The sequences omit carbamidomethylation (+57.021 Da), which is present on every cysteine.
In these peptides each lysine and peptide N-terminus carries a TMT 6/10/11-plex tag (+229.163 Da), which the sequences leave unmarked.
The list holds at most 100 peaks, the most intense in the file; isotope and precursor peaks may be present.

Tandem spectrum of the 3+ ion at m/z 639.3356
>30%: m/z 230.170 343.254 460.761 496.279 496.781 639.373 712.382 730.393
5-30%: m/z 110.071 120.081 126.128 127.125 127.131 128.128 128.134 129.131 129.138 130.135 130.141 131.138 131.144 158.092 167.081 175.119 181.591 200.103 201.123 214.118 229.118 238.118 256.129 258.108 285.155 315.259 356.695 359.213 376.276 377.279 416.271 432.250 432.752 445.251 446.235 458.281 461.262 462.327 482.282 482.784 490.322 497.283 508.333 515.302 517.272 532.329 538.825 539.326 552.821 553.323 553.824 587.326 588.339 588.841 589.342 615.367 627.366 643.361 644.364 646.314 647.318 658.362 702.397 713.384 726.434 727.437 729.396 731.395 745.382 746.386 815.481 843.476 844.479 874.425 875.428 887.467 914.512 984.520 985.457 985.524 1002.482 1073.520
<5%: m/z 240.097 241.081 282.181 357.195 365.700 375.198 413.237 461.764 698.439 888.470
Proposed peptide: EVGQSLAQEVEAAAER (secure, 99%)
PTMs: only the fixed ones | Chemical formula: C77[13C]4H135N22[15N]O30 | Matched intensity: 48% | Bonds covered: 14 of 15 | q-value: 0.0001 | Observed mass: 1914.985 Da | Stretches of unproven order: A14-E15
Matched peaks:
126.128: reporter
127.125: reporter
127.131: reporter
128.128: reporter
128.134: reporter
129.131: reporter
129.138: reporter
130.135: reporter
130.141: reporter
131.138: reporter
131.144: reporter
158.092: y1-NH3+
175.119: y1+
214.118: int(AAA)
230.170: cleaved tag
285.155: int(VGQ)
359.213: b1+
375.198: y3+
446.235: y4+
458.281: b2+
515.302: b3+
517.272: y5+
615.367: a4+
643.361: b4+
644.364: b4+ iso1
646.314: y6+
647.318: y6+ iso1
702.397: a5+
712.382: b5-H2O+
713.384: b5-H2O+ iso1
730.393: b5+
731.395: b5+ iso1
745.382: y7+
746.386: y7+ iso1
815.481: a6+
843.476: b6+
844.479: b6+ iso1
874.425: y8+
875.428: y8+ iso1
914.512: b7+
985.457: y9-NH3+
1002.482: y9+
1073.520: y10+

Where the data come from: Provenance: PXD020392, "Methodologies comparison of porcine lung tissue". Material from Sus scrofa domesticus was analysed. The sample: material: lung tissue; tmt mix: control and hydrogen sulfide inhalation lung samples; fraction: fraction 4. The protein sample was treated with trypsin for digestion. The fragmentation method was HCD, and the measurements were made on Orbitrap Fusion Lumos.